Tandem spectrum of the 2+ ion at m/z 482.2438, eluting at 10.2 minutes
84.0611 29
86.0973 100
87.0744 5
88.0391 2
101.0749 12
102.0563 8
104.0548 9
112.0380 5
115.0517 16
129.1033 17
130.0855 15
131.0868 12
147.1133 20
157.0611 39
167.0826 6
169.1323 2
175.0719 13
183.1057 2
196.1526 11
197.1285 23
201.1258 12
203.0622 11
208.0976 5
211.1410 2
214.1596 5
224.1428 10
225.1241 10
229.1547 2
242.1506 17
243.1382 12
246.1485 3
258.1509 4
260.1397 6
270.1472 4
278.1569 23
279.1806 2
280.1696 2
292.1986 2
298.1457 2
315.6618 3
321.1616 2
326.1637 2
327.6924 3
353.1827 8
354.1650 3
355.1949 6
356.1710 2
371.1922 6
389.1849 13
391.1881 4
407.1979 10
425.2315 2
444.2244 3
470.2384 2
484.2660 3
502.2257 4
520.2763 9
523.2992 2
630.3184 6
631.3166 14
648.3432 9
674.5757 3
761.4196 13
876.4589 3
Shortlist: {"SDIQLEMK": "99%"}
Formula: C40H70N10O15S
Calculated mass: 962.4743 Da
Mass error: -1.3 ppm
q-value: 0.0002
Protein's organism: Apis mellifera
Measured neutral mass: 962.473 Da
Residues the ladder does not order: none
Labelled peaks: y1 at 147.11, y2 at 278.16, y3 at 407.20, y4 at 520.28, y5 at 648.34, y6 at 761.42, y7 at 876.46, b2 at 203.06, b4 at 444.22, y1-H2O at 129.10, y1-NH3 at 130.09, y2-H2O at 260.14, y3-H2O at 389.18, y5-H2O at 630.32, y5-NH3 at 631.32, y5-H2O 2+ at 315.66, b3-H2O at 298.15, a2 at 175.07, int(IQ-CO) at 214.16, int(LE-H2O) at 225.12, int(IQ) at 242.15, int(LE) at 243.14, int(QLE-H2O) at 353.18, int(QLE) at 371.19, imm. L/I at 86.10, imm. D at 88.04, imm. E at 102.06, imm. M at 104.05

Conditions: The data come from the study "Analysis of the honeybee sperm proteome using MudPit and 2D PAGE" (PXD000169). Sample source (organism): Apis mellifera. Experimental condition: material: sperm; time: adult male, 2-3 weeks after emergence; method: MudPIT, strong cation exchange then C18, Agilent QTOF. Proteolysis was carried out with trypsin.